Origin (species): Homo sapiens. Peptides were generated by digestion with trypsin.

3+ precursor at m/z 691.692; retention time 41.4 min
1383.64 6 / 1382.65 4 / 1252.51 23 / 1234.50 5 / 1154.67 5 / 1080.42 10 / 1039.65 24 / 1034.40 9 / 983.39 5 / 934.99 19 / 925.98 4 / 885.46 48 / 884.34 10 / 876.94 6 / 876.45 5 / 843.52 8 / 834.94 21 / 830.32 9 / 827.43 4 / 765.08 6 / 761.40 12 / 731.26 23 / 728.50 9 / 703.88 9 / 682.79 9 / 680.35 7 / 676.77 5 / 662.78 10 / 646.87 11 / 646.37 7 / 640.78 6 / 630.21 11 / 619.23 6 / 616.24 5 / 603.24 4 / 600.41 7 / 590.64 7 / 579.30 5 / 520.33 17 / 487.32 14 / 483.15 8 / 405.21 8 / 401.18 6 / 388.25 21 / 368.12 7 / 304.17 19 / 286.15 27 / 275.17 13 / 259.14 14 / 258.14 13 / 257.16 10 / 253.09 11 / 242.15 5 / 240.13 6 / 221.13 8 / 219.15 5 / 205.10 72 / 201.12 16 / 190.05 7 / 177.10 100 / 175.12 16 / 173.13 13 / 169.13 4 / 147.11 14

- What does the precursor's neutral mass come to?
  Mass (neutral) 2072.054 Da, computed as (m/z − 1.00728) × 3.

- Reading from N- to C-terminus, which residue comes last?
  Lysine [K].

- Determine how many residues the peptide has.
  18 residues.

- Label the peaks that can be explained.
  y1	147.11
y2	275.17
y3	388.25
y4	487.32
y5	600.41
y6	728.50
y7	843.52
y9	1039.65
y9++	520.33
y10	1154.67
y11++	646.37
y12++	703.88
y13++	761.40
y14++	834.94
y15++	885.46
y15+++	590.64
y16++	934.99
b2	205.10
b3	304.17
b4	405.21
y2-H2O	257.16
y2-NH3	258.14
y15-H2O++	876.45
y15-NH3++	876.94
y16-H2O++	925.98
b3-H2O	286.15
a2	177.10
int(VT-CO)	173.13
int(VT)	201.12
int(LQ)	242.15
int(DH)	253.09
int(DDH)	368.12
int(DDHD)	483.15

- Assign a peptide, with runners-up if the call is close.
  - GFVTFDDHDPVDKIVLQK (0.99)